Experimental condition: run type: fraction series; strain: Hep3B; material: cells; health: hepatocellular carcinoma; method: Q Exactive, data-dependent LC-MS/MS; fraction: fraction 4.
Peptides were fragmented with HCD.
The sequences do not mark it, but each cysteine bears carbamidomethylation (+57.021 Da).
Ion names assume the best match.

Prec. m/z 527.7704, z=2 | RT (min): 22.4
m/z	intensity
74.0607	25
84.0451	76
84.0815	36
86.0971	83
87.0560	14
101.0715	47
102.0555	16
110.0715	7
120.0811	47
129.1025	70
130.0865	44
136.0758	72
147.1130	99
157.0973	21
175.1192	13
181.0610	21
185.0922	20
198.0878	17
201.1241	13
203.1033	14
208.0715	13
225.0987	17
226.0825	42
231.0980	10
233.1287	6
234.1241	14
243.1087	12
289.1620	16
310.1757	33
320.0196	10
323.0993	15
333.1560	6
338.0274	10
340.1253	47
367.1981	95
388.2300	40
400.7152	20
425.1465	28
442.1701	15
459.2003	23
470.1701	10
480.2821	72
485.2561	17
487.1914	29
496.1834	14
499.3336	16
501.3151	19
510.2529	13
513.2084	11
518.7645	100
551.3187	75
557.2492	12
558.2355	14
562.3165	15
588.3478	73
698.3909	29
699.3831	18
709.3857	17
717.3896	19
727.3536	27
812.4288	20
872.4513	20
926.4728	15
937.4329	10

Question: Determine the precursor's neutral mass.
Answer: The calculation (m/z − 1.00728) × 2 returns 1053.526 Da.

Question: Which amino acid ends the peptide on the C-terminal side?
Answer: K, that is, lysine.

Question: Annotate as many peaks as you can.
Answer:
ion	m/z
y1 +K	147.1130
y2 +Y	310.1757
y3 +G	367.1981
y4 +L	480.2821
y5 +A	551.3187
y6 +F	698.3909
y7 +N	812.4288
y8 +N	926.4728
b2 +QN	243.1087
y1-H2O	129.1025
y1-NH3	130.0865
b2-H2O	225.0987
b2-NH3	226.0825
b3-NH3	340.1253
b4-NH3	487.1914
b5-H2O	557.2492
b5-NH3	558.2355
b7-H2O	727.3536
a1	101.0715
parent-H2O(2+)	518.7645
internal NFA	333.1560
Q-NH3 immonium	84.0451
K-NH3 immonium	84.0815
L/I immonium	86.0971
N immonium	87.0560
F immonium	120.0811
Y immonium	136.0758

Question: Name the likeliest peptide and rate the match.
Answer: QNNFALGYK (prob. 99%)

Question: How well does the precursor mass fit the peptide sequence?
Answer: By calculation the m/z is 527.7694, which means an error of +1.8 ppm.